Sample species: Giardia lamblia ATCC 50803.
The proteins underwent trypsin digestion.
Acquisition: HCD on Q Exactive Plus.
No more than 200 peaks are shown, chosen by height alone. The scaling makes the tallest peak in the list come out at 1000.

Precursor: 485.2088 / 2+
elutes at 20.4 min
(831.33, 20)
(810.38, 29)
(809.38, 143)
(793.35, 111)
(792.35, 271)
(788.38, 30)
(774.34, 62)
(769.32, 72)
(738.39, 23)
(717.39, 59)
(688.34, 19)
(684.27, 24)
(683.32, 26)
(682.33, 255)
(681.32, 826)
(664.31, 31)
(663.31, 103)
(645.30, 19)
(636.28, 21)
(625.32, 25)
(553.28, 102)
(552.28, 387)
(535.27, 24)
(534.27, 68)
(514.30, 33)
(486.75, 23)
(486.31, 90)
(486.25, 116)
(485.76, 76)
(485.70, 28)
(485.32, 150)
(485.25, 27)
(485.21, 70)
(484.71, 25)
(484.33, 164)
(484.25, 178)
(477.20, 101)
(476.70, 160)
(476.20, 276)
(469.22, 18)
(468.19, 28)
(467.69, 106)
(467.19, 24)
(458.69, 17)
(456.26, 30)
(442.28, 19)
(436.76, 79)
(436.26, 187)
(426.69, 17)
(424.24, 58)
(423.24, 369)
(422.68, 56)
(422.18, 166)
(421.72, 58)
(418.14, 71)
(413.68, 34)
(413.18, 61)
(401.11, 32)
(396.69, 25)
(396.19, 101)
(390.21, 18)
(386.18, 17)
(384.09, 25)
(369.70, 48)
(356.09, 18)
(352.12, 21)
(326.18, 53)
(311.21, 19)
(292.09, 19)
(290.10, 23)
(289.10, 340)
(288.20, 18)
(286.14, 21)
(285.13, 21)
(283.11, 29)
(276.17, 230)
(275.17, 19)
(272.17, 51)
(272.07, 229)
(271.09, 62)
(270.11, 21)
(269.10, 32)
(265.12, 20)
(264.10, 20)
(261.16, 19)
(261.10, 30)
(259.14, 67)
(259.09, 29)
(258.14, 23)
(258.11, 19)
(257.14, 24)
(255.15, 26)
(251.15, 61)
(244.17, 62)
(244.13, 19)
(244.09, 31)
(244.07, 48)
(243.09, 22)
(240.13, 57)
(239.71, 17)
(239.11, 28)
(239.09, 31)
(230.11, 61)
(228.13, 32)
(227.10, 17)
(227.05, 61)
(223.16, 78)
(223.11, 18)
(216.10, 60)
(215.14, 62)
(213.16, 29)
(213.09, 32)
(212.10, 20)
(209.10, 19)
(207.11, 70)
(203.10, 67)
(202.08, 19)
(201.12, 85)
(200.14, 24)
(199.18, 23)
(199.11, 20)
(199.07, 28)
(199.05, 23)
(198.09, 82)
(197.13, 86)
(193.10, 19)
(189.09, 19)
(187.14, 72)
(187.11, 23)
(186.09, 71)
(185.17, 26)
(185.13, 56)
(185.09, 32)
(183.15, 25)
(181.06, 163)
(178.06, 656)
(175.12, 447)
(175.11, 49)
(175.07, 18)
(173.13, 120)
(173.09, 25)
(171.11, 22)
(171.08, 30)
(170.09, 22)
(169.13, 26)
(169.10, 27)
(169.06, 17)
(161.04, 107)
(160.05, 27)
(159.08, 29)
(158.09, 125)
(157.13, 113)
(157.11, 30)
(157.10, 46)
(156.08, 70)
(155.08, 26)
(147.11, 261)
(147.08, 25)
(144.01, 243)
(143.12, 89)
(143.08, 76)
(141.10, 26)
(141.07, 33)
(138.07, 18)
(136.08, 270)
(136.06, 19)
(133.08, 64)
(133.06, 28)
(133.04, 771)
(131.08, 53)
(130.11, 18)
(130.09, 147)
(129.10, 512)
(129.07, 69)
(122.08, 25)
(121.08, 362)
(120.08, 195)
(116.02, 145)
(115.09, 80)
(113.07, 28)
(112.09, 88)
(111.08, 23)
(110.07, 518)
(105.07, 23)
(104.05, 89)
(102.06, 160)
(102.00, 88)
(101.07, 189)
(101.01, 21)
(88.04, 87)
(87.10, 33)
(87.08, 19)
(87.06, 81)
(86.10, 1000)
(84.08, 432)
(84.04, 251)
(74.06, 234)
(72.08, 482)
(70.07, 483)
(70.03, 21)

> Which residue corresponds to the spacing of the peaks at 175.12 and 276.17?
Subtraction gives 101.05, which matches the residue mass of threonine (T) (101.05).

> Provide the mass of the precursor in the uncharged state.
Evaluating 2 × (m/z − 1.00728) gives 968.403 Da.

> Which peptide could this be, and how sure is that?
C(+57.02)QEEFTR - firm

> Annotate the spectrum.
74.06 imm. T
84.04 imm. E-H2O
101.07 imm. Q
102.06 imm. E
112.09 imm. R-NH3
120.08 imm. F
133.04 a1
157.11 y1-H2O
158.09 y1-NH3
175.12 y1
259.14 y2-NH3
261.10 a2
271.09 b2-H2O
272.07 b2-NH3
276.17 y2
289.10 b2
290.10 b2 13C
396.19 y6-H2O²⁺
396.69 y6-H2O²⁺ 13C
401.11 b3-NH3
418.14 b3
423.24 y3
424.24 y3 13C
476.20 precursor-H2O²⁺
476.70 precursor-NH3²⁺
477.20 precursor-NH3²⁺ 13C
485.21 precursor²⁺
534.27 y4-H2O
552.28 y4
553.28 y4 13C
663.31 y5-H2O
681.32 y5
682.33 y5 13C
683.32 y5 13C2
792.35 y6-NH3
793.35 y6-NH3 13C
809.38 y6
810.38 y6 13C

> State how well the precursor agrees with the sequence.
Computed m/z 485.2084, giving +0.9 ppm error.

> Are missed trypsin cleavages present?
Zero missed sites.

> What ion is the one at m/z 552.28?
m/z 552.28 is due to y4, that is, the last 4 residues (EFTR), charge 1+.